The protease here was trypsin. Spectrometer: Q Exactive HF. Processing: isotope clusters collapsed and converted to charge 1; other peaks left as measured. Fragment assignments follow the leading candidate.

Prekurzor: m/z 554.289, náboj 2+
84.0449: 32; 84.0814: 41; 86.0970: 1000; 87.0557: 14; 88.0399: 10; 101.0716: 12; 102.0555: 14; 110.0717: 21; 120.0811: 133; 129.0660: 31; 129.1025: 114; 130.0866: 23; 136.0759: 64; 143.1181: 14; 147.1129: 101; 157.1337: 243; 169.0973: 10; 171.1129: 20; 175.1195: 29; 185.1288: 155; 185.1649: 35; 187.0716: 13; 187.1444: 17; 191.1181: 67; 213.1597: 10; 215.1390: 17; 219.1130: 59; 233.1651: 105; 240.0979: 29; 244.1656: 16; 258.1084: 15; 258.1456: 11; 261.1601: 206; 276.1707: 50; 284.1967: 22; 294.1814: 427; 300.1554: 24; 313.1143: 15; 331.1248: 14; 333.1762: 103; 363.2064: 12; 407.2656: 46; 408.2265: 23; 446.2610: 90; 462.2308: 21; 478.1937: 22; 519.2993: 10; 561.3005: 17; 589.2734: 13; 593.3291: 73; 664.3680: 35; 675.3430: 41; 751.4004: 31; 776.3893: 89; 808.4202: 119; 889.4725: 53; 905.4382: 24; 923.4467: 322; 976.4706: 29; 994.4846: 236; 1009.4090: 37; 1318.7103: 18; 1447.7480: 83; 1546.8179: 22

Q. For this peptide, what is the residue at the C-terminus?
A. K, that is, lysine.

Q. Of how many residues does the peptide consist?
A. Residue count: 11.

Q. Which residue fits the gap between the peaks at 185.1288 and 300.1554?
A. Observed difference: 115.0266. Matching residue: aspartate (D). Residue mass: 115.0269.

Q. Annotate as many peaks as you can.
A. 84.0449 is immonium E-H2O, 84.0814 is immonium K-NH3, 86.0970 is immonium L/I, 88.0399 is immonium D, 102.0555 is immonium E, 120.0811 is immonium F, 129.1025 is y1-H2O, 130.0866 is y1-NH3, 143.1181 is int LG-CO, 147.1129 is y1, 157.1337 is a2, 171.1129 is int LG, 185.1288 is b2, 187.0716 is int AD, 191.1181 is int AF-CO, 219.1130 is int AF, 233.1651 is int FL-CO, 258.1456 is y2-H2O, 261.1601 is int FL, 300.1554 is b3, 331.1248 is int ADGS, 333.1762 is y3, 446.2610 is y4, 462.2308 is y9++, 593.3291 is y5, 664.3680 is y6, 751.4004 is y7, 808.4202 is y8, 905.4382 is y9-H2O, 923.4467 is y9, 976.4706 is y10-H2O, 994.4846 is y10

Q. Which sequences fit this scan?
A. IADGSAFLGEK, almost certain

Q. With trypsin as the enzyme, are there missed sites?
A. Missed sites: 0.